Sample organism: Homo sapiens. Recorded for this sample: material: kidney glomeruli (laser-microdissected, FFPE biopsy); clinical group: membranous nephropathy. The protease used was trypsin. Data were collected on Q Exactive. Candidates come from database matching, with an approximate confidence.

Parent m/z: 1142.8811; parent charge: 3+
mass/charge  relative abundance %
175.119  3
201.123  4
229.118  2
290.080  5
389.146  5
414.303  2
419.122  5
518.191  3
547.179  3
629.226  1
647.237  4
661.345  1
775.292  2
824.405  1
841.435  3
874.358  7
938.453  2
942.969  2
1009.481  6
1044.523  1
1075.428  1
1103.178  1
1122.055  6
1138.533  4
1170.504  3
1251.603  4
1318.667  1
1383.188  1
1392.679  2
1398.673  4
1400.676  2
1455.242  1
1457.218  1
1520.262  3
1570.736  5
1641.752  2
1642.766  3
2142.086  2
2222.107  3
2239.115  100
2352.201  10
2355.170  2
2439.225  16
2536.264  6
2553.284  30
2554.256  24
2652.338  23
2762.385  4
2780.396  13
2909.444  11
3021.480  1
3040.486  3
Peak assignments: 175.119 y1; 201.123 a2; 229.118 b2; 290.080 int C[Carbamidomethyl]E; 389.146 b3; 419.122 int C[Carbamidomethyl]EE; 518.191 b4; 547.179 int C[Carbamidomethyl]EEQ; 629.226 b5-H2O; 647.237 b5; 661.345 y5; 775.292 b6; 824.405 y6; 874.358 b7; 938.453 y7; 942.969 y16++; 1009.481 y8; 1075.428 b9; 1138.533 y9; 1170.504 b10-H2O; 1251.603 y10; 1398.673 y11; 1455.242 y26++; 1570.736 y13; 1641.752 y14; 1642.766 y14 isotope; 2142.086 y19; 2222.107 y20-NH3; 2239.115 y20; 2352.201 y21; 2439.225 y22; 2536.264 y23-NH3; 2553.284 y23; 2652.338 y24; 2762.385 y25-H2O; 2780.396 y25; 2909.444 y26; 3021.480 y27-NH3
Call: DIC[Carbamidomethyl]EEQVNSLPGSITK[Methyl]AGDFLEANYMNLQR
Confidence: probable
Modifications: carbamidomethylation on C3 and methylation on K16 | Formula: C146H232N40O51S2 | Mass error: -0.5 ppm | Protein match: Complement C3 (C3, P01024) | Location: 1156-1185 | Precursor neutral mass: 3425.621 Da | Stretches of unproven order: D1-I2, G12-I14, T15-K16, G18-D19, M26-Q29